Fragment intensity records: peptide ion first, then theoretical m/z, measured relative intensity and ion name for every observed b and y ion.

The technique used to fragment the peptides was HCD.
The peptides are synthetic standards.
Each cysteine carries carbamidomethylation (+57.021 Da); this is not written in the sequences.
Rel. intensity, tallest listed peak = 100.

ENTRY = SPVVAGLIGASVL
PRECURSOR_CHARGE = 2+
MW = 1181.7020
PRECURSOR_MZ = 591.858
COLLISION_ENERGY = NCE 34
n	m/z (Th)	rel_int	annotation
1	624.372	100.0	b7
2	737.456	55.0	b8
3	132.102	31.0	y1
4	511.287	27.0	b6
5	794.477	26.0	b9
6	231.170	22.0	y2
7	284.160	22.0	b3
8	383.229	19.0	b4
9	454.266	18.0	b5
10	865.514	14.0	b10
11	952.546	8.0	b11
12	185.092	6.0	b2